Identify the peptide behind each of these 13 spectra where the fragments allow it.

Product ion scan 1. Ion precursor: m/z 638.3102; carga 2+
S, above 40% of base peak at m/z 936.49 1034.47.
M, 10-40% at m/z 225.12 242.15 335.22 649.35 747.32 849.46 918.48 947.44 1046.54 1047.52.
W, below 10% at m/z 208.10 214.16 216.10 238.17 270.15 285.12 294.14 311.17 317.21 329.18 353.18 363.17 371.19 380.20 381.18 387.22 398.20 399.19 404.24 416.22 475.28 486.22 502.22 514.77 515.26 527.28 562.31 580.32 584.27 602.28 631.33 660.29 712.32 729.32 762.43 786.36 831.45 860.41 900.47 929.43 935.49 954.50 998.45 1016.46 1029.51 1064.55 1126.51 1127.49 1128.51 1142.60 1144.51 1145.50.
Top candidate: IQSSLSSAS[Phospho]PSK[Label:2H(4)]
Estimated probability: 99%
Modifications: phosphorylation on S9 and a SILAC label on K12
Precursor mass error: +0.1 ppm
Protein: ORC ubiquitin ligase 1 (OBI1, Q5W0B1)
Protein positions: 711-722
Organism: Homo sapiens
Peak labels:
ion	m/z
y2	238.17
y3	335.22
y4	502.22
y6	660.29
y7	747.32
y8	860.41
y9	947.44
y10	1034.47
b2	242.15
b3	329.18
b4	416.22
y3-H2O	317.21
y4-H3PO4	404.24
y5-H3PO4	475.28
y6-H3PO4	562.31
y7-H3PO4	649.35
y7-H2O	729.32
y8-H3PO4	762.43
y9-H3PO4	849.46
y9-H2O	929.43
y10-H3PO4	936.49
y10-H2O	1016.46
y11-H3PO4	1064.55
y11-H2O	1144.51
y11-NH3	1145.50
b2-NH3	225.12
b3-H2O	311.17
b4-H2O	398.20
b4-NH3	399.19
a2	214.16
internal QS	216.10

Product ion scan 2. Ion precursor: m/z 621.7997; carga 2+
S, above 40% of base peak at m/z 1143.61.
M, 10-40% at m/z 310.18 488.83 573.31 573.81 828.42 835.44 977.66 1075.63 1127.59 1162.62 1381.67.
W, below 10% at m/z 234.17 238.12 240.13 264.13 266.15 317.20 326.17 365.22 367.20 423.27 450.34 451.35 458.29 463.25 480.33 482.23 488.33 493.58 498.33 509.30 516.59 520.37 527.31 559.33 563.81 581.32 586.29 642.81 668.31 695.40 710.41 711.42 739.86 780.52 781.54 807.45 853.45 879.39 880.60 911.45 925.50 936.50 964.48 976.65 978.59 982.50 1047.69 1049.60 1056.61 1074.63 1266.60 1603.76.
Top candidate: R[Label:13C(6)]AT[Phospho]LEFEER[Label:13C(6)]
Estimated probability: 90%
Modifications: a heavy SILAC label on R1, phosphorylation on T3 and a heavy SILAC label on R9
Precursor mass error: +0.3 ppm
Protein: Protein phosphatase Slingshot homolog 2 (SSH2, Q76I76)
Protein positions: 868-876
Organism: Homo sapiens
Peak labels:
ion	m/z
y2	310.18
y4	586.29
y6	828.42
b2	234.17
y7-H3PO4	911.45
y8-H3PO4	982.50
b3-H3PO4	317.20
b5-H3PO4	559.33
b7-H3PO4	835.44
b8-H3PO4	964.48

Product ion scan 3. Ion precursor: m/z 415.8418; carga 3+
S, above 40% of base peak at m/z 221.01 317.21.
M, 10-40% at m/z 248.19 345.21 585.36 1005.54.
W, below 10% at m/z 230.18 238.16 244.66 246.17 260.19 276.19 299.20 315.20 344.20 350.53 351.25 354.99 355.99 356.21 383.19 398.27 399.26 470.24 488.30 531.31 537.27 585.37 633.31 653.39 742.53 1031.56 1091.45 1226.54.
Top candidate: GS[Phospho]PATS[Phospho]PHLGR[Label:13C(6)]
Estimated probability: 45%
Alternatives: GS[Phospho]PAT[Phospho]SPHLGR[Label:13C(6)], 20%
The fragments leave the site open.
Peak labels under the best match:
ion	m/z
y2	238.16
y3	351.25
y4	488.30
y4 2+	244.66
y5	585.36
precursor-H3PO4 3+	383.19

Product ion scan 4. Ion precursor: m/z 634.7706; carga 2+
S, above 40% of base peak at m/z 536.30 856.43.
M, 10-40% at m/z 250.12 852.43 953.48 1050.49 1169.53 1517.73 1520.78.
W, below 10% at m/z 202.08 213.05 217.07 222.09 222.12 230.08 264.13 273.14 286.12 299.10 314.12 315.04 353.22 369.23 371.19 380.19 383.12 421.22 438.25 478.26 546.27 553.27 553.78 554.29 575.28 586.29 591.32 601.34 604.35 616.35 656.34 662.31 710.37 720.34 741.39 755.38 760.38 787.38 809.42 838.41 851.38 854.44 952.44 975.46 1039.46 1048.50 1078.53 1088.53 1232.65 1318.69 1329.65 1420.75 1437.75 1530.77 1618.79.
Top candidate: DNSTMGYM[Oxidation]MAK[Label:2H(4)]
Estimated probability: 50%
Peak labels:
ion	m/z
y3	353.22
y6	720.34
y7	851.38
y8	952.44
y9	1039.46
b2	230.08
y7-CH4SO	787.38
y9-CH4SO	975.46
b2-NH3	213.05
b3-H2O	299.10
a2	202.08

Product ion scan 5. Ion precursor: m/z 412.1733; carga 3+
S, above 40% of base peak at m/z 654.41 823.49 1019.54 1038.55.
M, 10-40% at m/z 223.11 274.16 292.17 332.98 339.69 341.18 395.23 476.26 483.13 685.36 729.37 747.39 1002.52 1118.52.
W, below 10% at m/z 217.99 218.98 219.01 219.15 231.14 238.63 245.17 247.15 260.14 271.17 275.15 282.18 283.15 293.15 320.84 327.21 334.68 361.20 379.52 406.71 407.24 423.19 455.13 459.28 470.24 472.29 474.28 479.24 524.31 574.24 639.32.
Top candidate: no peptide assigned

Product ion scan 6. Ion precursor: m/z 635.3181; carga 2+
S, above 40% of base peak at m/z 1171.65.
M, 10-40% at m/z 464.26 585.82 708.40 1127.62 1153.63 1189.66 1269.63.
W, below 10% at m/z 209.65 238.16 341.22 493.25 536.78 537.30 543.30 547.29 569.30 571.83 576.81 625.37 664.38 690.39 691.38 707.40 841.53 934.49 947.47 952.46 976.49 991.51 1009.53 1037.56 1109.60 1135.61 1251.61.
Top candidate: NSER[Label:13C(6)]K[Label:2H(4)]T[Phospho]PEGR[Label:13C(6)]
Estimated probability: 99%
Modifications: a heavy SILAC label on R4, a SILAC label on K5, phosphorylation on T6 and a heavy SILAC label on R10
Precursor mass error: +0.1 ppm
Protein: Mitochondrial import receptor subunit TOM70 (TOMM70, O94826)
Protein positions: 80-89
Organism: Homo sapiens
Peak labels:
ion	m/z
y2	238.16
y4	464.26
b4	493.25
b5	625.37
y5-H3PO4	547.29
y7-H3PO4	841.53
b6-H3PO4	708.40
b8-H3PO4	934.49
b9-H3PO4	991.51
precursor	1269.63

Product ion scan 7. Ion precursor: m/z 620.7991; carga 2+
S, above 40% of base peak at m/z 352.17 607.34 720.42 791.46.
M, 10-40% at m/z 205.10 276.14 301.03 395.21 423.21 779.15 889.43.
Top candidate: FGFAIGS[Phospho]QTTK[Label:2H(4)]
Estimated probability: 55%
Alternatives: FGFAIGSQTT[Phospho]K[Label:2H(4)], 15%; FGFAIGSQT[Phospho]TK[Label:2H(4)], 15%
The fragments leave the site open.
Protein: PEST proteolytic signal-containing nuclear protein (PCNP, Q8WW12)
Protein positions: 71-81
Organism: Homo sapiens
Peak labels under the best match:
ion	m/z
y8	889.43
b2	205.10
b3	352.17
b4	423.21
y6-H3PO4	607.34
y7-H3PO4	720.42
y8-H3PO4	791.46
a4	395.21

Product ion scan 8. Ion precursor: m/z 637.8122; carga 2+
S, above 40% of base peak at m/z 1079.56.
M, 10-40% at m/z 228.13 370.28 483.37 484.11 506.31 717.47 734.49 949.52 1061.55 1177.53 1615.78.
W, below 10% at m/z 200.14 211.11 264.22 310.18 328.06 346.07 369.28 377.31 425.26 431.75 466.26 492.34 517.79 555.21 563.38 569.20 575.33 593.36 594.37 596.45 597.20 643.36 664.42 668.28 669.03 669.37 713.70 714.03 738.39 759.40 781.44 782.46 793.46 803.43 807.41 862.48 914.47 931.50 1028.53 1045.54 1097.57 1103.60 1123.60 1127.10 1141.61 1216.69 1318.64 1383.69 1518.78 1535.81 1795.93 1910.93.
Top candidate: LNSS[Phospho]ETADLLK[Label:2H(4)]
Estimated probability: 90%
Alternatives: LNS[Phospho]SETADLLK[Label:2H(4)], 5%
The fragments leave the site open.
Modifications: phosphorylation on S4 and a SILAC label on K11
Precursor mass error: -0.5 ppm
Protein: TATA element modulatory factor (TMF1, P82094)
Protein positions: 539-549
Organism: Homo sapiens
Peak labels under the best match:
ion	m/z
y2	264.22
y3	377.31
y4	492.34
y6	664.42
y7	793.46
b2	228.13
y8-H3PO4	862.48
y8-H3PO4 2+	431.75
y9-H3PO4	949.52
b2-NH3	211.11
a2	200.14

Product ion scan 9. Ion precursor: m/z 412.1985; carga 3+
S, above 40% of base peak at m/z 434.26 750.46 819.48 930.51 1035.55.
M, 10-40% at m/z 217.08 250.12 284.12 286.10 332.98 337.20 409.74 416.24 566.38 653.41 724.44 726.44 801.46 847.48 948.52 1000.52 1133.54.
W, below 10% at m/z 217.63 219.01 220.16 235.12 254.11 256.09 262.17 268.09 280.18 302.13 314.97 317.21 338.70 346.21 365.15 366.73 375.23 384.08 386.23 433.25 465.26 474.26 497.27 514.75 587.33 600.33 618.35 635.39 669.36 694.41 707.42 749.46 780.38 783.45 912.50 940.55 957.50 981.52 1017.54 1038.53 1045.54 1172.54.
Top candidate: TSES[Phospho]PSK[Label:2H(4)]PGEK[Label:2H(4)]
Estimated probability: 45%
Alternatives: TS[Phospho]ESPSK[Label:2H(4)]PGEK[Label:2H(4)], 45%; T[Phospho]SESPSK[Label:2H(4)]PGEK[Label:2H(4)], 10%
The fragments leave the site open.
Protein: Isoform 5 of Calpastatin (CAST, P20810-5)
Protein positions: 31-41
Organism: Homo sapiens
Peak labels under the best match:
ion	m/z
y2	280.18
y3	337.20
y4	434.26
y4 2+	217.63
y5	566.38
y6	653.41
y7	750.46
y10	1133.54
y2-H2O	262.17
y4-H2O	416.24
y6-H2O	635.39
y7-H2O 2+	366.73
y8-H3PO4	819.48
y9-H3PO4	948.52
y9-H2O 2+	514.75
y10-H3PO4	1035.55
internal SE	217.08
internal SK[Label:2H(4)]	220.16
internal PGE	284.12
internal PSK[Label:2H(4)]	317.21
internal SES[Phospho]	384.08
internal PSK[Label:2H(4)]PGE	600.33

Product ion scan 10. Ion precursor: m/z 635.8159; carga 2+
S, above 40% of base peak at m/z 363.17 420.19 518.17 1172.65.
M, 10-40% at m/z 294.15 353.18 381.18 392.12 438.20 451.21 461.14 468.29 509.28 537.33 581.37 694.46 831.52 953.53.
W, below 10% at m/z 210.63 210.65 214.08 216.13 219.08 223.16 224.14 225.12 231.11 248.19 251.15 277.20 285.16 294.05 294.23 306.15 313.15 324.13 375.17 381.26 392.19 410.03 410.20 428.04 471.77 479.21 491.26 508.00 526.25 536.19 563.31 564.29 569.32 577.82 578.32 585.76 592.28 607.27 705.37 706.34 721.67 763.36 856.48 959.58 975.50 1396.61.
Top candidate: GSS[Phospho]QHILSSLR[Label:13C(6)]
Estimated probability: 75%
Alternatives: GS[Phospho]SQHILSSLR[Label:13C(6)], 25%
The fragments leave the site open.
Protein: Nischarin (NISCH, Q9Y2I1)
Protein positions: 748-758
Organism: Homo sapiens
Peak labels under the best match:
ion	m/z
y2	294.23
y3	381.26
y4	468.29
y5	581.37
y6	694.46
y7	831.52
y8	959.58
y2-NH3	277.20
y8-NH3 2+	471.77
b3-H3PO4	214.08
b3-H2O	294.05
b5-H3PO4	479.21
b6-H3PO4	592.28
b7-H3PO4	705.37

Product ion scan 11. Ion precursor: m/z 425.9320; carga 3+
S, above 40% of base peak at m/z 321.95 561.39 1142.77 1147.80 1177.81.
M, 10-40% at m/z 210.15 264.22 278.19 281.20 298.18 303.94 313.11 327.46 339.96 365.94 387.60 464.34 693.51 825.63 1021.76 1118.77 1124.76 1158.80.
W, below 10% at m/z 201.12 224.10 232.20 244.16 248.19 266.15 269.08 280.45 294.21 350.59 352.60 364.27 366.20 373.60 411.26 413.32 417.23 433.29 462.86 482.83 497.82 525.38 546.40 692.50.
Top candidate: SS[Phospho]PVK[Label:2H(4)]K[Label:2H(4)]PSLLK[Label:2H(4)]
Estimated probability: 65%
Alternatives: S[Phospho]SPVK[Label:2H(4)]K[Label:2H(4)]PSLLK[Label:2H(4)], 35%
The fragments leave the site open.
Protein: Germinal-center associated nuclear protein (MCM3AP, O60318)
Protein positions: 556-566
Organism: Homo sapiens
Peak labels under the best match:
ion	m/z
y2	264.22
y4	464.34
y5	561.39
y5 2+	281.20
y6	693.51
y7	825.63
y7 2+	413.32
y8 2+	462.86
y9	1021.76
internal PSL	298.18
internal PSLL	411.26

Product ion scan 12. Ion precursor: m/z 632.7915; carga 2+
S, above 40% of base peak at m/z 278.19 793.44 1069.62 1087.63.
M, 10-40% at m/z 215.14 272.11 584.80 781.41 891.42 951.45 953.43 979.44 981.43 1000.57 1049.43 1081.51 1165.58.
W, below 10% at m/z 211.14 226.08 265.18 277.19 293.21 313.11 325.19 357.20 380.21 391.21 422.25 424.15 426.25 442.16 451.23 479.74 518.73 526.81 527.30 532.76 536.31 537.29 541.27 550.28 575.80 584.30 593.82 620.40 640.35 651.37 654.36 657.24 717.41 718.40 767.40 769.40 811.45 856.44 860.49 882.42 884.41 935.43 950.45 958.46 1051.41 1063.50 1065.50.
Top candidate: IS[Phospho]QSELFDNK[Label:2H(4)]
Estimated probability: 70%
Peak labels:
ion	m/z
y2	265.18
y3	380.21
y5	640.35
y6	769.40
y7	856.44

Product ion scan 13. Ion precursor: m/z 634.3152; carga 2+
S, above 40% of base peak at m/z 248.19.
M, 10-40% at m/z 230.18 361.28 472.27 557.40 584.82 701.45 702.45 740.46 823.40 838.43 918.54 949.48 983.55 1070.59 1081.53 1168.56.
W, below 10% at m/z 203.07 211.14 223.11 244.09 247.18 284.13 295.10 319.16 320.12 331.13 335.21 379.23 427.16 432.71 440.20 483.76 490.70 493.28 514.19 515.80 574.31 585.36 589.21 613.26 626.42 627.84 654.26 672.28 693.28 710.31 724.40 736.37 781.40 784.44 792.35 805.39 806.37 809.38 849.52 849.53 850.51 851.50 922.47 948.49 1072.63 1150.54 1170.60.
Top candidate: VSDQNS[Phospho]PVLPK[Label:2H(4)]
Estimated probability: 99%
Modifications: phosphorylation on S6 and a SILAC label on K11
Precursor mass error: -0.0 ppm
Protein: Ubiquitin carboxyl-terminal hydrolase 24 (USP24, Q9UPU5)
Protein positions: 2042-2052
Organism: Homo sapiens
Peak labels:
ion	m/z
y2	248.19
y3	361.28
y5	557.40
y6	724.40
y7	838.43
y9	1081.53
y10	1168.56
y2-H2O	230.18
y6-H3PO4	626.42
y7-H3PO4	740.46
y8-H2O	948.49
y8-NH3	949.48
y9-H3PO4	983.55
y10-H3PO4	1070.59
y10-H2O	1150.54
b3-H2O	284.13
b6-H3PO4	613.26
b7-H3PO4	710.31
b8-H3PO4	809.38
b9-H3PO4	922.47
internal SD	203.07
internal LP	211.14
internal DQ	244.09
internal SDQ	331.13

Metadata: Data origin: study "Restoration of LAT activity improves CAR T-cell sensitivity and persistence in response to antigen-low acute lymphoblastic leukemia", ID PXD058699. Source species: Homo sapiens. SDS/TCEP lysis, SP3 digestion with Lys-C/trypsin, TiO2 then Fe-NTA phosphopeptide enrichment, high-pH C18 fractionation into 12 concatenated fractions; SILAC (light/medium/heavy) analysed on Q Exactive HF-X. The peptides result from digestion with trypsin. Acquisition instrument: Q Exactive HF-X. Note that fragments of known charge are reported as if singly charged.